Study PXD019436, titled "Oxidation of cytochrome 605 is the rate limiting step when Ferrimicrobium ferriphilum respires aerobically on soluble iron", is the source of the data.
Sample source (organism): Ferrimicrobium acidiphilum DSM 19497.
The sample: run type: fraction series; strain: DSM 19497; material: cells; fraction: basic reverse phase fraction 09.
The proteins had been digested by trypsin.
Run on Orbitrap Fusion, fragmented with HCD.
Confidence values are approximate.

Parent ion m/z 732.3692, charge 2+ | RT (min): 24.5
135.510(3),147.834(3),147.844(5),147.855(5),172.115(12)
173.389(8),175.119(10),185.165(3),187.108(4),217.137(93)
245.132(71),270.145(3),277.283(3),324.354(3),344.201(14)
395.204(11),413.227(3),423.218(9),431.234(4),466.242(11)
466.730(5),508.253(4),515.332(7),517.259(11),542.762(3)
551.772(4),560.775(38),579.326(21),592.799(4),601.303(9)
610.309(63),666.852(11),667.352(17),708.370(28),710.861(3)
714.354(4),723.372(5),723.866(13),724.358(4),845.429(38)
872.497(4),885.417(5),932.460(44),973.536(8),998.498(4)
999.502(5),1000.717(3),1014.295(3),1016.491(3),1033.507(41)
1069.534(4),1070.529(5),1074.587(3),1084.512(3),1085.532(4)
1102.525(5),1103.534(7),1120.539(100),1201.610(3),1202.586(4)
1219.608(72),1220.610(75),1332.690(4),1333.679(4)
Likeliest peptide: MIVSTSHELAGYR (0.99)
Elemental formula: C63H102N18O20S; Mass error: -0.0 ppm; Bonds covered: 11 of 12; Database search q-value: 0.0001
Matched peaks:
175.12 → y1
395.20 → y3
466.24 → y4
579.33 → y5
708.37 → y6
845.43 → y7
423.22 → y7²⁺
932.46 → y8
466.73 → y8²⁺
1033.51 → y9
517.26 → y9²⁺
1120.54 → y10
560.78 → y10²⁺
1219.61 → y11
610.31 → y11²⁺
1332.69 → y12
666.85 → y12²⁺
245.13 → b2
344.20 → b3
431.23 → b4
885.42 → b8
998.50 → b9
1069.53 → b10
1016.49 → y9-NH3
508.25 → y9-H2O²⁺
1102.53 → y10-H2O
551.77 → y10-H2O²⁺
1201.61 → y11-H2O
1202.59 → y11-NH3
413.23 → b4-H2O
601.30 → b6-H2O
217.14 → a2
723.37 → p-H2O²⁺
187.11 → internal VS
667.35 → y12²⁺ isotope
999.50 → b9 isotope
1070.53 → b10 isotope
1103.53 → y10-H2O isotope
1220.61 → y11 isotope